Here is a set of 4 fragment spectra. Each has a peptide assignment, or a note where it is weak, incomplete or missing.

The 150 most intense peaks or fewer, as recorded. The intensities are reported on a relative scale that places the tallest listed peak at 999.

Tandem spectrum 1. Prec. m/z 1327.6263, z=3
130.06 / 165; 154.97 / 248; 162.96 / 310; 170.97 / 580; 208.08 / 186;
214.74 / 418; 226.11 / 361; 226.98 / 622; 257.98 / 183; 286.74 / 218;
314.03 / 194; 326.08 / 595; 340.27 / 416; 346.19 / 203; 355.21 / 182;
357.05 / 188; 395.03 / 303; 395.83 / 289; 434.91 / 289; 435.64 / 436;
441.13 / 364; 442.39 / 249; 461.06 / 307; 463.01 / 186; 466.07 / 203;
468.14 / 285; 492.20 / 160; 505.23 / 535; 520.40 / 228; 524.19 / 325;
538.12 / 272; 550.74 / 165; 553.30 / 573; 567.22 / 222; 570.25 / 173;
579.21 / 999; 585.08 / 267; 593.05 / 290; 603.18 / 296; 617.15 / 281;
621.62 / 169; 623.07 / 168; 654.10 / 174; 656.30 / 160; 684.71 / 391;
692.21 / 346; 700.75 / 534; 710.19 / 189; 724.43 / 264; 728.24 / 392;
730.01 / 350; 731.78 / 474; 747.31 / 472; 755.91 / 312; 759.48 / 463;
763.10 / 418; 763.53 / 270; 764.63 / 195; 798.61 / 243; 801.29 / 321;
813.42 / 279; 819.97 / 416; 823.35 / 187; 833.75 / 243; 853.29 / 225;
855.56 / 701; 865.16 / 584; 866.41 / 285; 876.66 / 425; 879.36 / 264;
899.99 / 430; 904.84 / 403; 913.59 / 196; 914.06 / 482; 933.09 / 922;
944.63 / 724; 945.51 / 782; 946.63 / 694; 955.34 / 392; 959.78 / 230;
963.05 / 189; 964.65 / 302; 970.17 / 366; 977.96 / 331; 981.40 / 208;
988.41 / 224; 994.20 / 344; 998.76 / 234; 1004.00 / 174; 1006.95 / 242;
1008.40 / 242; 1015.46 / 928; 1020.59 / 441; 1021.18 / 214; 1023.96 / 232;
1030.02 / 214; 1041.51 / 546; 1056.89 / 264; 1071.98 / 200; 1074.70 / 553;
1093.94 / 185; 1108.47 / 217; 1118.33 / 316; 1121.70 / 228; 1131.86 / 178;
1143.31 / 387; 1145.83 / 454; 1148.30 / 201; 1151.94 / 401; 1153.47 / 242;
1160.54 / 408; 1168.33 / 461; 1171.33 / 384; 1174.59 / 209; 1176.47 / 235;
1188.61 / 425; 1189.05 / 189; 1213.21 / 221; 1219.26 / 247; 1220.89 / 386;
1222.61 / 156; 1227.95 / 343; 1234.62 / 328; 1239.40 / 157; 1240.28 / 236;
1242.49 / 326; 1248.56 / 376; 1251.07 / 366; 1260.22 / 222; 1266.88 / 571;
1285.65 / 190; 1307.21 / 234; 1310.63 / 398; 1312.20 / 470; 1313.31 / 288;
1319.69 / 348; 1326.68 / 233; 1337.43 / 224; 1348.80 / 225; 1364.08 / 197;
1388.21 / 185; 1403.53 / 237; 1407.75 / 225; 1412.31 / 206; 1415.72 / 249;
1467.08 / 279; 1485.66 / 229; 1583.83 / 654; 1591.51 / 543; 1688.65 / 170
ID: unidentified
Precursor neutral mass: 3979.857 Da

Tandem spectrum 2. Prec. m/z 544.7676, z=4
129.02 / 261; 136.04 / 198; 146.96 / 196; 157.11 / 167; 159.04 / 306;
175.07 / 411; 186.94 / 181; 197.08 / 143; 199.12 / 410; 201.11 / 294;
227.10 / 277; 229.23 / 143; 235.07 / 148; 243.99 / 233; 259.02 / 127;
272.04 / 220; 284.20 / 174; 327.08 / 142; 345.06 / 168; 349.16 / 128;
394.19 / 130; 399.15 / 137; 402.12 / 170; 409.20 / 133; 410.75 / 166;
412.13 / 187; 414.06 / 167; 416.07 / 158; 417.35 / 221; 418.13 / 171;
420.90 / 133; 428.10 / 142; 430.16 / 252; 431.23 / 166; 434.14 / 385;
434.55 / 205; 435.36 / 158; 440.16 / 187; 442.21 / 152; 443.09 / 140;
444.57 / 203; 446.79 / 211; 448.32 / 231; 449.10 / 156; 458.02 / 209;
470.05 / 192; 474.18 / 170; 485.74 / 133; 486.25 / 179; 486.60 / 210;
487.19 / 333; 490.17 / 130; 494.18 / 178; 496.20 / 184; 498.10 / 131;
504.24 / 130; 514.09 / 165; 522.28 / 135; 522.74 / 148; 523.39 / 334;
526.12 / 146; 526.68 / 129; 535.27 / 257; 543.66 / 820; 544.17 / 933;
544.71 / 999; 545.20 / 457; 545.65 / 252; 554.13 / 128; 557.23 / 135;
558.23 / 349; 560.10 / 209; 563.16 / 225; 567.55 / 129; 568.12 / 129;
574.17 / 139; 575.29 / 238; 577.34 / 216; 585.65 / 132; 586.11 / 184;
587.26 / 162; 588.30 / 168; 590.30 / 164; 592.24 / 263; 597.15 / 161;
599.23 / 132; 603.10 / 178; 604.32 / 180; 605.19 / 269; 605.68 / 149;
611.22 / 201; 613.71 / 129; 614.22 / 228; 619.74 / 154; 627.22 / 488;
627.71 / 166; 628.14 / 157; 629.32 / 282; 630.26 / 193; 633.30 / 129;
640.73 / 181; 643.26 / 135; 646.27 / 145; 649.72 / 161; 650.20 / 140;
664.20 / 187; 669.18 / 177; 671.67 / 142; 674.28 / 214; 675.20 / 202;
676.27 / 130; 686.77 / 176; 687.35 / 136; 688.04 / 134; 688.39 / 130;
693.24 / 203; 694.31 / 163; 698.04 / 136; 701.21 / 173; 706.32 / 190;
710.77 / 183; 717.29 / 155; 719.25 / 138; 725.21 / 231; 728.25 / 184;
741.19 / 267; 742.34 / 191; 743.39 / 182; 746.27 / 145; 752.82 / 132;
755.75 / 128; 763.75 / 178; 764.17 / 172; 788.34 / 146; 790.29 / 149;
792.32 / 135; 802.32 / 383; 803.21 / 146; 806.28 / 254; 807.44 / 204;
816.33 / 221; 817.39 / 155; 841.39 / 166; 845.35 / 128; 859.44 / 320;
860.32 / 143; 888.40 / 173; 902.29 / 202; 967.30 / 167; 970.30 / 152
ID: no peptide assigned
Precursor neutral mass: 2175.041 Da

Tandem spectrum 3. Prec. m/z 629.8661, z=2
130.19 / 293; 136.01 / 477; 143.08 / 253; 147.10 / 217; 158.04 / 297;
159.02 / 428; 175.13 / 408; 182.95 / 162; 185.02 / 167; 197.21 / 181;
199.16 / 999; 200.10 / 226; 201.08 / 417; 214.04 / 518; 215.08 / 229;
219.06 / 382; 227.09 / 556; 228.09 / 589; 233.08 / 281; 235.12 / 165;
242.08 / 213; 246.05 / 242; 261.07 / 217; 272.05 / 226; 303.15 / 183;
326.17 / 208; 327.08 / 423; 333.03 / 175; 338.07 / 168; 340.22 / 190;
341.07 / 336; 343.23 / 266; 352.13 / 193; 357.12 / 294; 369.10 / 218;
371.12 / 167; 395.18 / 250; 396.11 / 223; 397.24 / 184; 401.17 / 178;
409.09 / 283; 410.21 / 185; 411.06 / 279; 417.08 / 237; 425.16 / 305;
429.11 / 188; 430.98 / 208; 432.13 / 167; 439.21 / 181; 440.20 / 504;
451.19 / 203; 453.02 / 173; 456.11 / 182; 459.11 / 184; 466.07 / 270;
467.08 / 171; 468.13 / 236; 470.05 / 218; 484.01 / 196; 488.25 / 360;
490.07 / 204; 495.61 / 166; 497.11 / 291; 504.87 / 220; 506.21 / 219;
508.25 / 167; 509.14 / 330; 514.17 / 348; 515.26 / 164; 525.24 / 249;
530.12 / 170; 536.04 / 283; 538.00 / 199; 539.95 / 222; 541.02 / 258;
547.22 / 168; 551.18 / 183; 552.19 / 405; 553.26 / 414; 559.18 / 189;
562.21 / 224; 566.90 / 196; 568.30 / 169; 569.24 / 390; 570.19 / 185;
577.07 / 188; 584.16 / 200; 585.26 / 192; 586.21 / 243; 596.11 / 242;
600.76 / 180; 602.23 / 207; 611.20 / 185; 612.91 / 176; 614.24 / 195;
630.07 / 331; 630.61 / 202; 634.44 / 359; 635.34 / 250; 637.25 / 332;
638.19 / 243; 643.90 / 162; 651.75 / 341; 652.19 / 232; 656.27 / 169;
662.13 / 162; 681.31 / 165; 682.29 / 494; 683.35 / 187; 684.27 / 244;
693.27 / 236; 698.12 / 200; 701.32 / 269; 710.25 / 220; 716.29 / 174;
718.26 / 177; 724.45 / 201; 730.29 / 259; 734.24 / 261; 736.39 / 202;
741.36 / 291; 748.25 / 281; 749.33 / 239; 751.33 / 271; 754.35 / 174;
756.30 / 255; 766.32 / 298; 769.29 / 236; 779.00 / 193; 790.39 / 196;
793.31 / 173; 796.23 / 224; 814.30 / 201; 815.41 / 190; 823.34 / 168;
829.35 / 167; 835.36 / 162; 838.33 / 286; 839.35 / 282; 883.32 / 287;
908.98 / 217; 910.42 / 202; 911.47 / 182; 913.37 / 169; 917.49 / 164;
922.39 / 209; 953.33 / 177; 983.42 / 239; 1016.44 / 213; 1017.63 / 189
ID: LIVNLESASLVT
How sure: 85%
Alternative assignments: none of these (prob. 15%)
Monoisotopic mass: 1257.7180 Da
Matched intensity: 12%
Precursor neutral mass: 1257.718 Da
Interpreted peaks: a2 = 199.16; y2 = 219.06; b2 = 227.09; b3 = 326.17; b4 = 440.20; b5 = 553.26; b6 = 682.29; b6 isotope = 683.35; b7-H2O = 751.33; b7 = 769.29; b8-NH3 = 823.34; b9-NH3 = 910.42

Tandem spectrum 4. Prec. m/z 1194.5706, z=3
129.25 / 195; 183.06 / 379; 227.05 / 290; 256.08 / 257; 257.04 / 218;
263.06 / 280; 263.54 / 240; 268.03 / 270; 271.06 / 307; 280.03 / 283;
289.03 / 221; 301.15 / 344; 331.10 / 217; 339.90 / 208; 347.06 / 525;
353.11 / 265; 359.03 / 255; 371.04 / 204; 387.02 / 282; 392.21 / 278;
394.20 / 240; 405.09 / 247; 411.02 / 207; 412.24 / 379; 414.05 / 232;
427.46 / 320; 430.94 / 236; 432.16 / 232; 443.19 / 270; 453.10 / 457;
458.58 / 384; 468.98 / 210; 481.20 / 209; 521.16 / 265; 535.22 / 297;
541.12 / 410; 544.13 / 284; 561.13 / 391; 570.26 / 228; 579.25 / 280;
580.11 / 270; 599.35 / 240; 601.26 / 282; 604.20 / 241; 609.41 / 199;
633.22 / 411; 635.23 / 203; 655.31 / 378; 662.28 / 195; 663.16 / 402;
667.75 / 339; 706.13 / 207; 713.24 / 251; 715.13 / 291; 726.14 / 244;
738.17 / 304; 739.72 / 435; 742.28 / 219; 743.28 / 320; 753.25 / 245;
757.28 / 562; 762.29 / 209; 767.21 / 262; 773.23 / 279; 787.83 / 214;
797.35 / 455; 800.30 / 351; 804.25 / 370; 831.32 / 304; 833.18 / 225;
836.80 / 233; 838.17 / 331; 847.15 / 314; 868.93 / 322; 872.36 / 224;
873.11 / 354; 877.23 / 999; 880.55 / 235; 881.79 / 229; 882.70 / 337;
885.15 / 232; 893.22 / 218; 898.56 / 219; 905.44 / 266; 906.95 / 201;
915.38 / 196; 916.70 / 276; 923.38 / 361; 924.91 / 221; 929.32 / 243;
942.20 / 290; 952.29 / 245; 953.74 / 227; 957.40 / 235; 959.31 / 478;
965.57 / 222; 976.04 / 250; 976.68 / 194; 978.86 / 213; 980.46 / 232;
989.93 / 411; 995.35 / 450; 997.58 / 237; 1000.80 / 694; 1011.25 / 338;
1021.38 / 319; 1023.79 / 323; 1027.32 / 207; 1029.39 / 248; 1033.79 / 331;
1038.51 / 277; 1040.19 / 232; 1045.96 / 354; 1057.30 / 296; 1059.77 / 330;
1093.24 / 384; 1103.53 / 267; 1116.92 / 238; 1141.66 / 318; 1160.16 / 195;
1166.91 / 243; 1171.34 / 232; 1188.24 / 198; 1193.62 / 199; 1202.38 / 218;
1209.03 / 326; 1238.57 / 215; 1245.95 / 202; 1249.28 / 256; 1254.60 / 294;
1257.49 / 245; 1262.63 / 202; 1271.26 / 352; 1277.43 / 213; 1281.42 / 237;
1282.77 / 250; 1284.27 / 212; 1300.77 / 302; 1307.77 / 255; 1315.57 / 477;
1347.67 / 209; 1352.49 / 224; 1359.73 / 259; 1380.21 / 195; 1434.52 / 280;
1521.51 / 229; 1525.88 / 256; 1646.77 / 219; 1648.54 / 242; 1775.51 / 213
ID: no peptide assigned
Precursor neutral mass: 3580.690 Da

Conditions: Organism: Trichodesmium erythraeum IMS101. The sample: strain: IMS101. Digestion of the proteins employed trypsin. The peptides were measured on Orbitrap Fusion. Expect fragment mass errors of up to 0.5 m/z.